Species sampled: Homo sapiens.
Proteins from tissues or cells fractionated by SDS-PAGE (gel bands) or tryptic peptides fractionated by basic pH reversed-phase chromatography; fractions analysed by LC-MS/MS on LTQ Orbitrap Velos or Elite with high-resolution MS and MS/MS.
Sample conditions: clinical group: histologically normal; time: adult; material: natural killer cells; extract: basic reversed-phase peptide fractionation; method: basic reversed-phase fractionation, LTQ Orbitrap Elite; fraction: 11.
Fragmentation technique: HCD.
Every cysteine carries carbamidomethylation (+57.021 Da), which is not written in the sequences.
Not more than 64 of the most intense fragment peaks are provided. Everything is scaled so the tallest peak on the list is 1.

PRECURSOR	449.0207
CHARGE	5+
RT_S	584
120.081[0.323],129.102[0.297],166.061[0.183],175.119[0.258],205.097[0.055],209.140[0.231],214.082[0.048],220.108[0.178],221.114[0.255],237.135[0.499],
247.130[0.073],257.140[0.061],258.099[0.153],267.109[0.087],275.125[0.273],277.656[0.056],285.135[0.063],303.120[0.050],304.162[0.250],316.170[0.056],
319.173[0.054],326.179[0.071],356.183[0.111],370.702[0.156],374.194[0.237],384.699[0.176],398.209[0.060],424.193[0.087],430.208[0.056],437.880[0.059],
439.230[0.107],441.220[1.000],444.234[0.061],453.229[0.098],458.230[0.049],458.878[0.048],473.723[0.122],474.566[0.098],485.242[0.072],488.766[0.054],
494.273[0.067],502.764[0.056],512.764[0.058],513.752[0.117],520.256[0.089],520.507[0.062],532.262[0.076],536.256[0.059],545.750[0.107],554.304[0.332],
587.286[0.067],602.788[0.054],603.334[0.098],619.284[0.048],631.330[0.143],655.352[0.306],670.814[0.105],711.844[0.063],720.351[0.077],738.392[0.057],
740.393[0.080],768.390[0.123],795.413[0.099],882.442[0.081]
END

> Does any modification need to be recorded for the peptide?
Yes - oxidation on M14.

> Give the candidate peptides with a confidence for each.
VHHVKEHHFGSSGM(+15.99)TLHER [secure]

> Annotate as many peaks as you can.
  120.081 F immonium
  175.119 y(1)
  205.097 int(FG)
  209.140 a(2)
  221.114 y(3)++
  237.135 b(2)
  247.130 int(HH-CO)
  257.140 int(HF-CO)
  267.109 int(EH)
  275.125 int(HH)
  277.656 y(4)++
  285.135 int(HF)
  304.162 y(2)
  319.173 y(5)-H2O++
  356.183 b(3)-H2O
  374.194 b(3)
  398.209 y(7)-CH4SO++
  424.193 y(3)-NH3
  430.208 y(7)++
  441.220 y(3)
  458.878 y(12)+++
  473.723 y(8)++
  494.273 int(HVKE)
  502.764 b(8)++
  513.752 y(10)-CH4SO++
  532.262 int(KEHH)
  545.750 y(10)++
  554.304 y(4)
  587.286 y(11)-CH4SO++
  619.284 y(11)++
  655.352 y(5)
  720.351 b(13)++
  738.392 y(6)-CH4SO
  795.413 y(7)-CH4SO
  882.442 y(8)-CH4SO

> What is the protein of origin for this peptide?
Thyroid hormone receptor-associated protein 3 (THRAP3, Q9Y2W1), residues 635 to 653.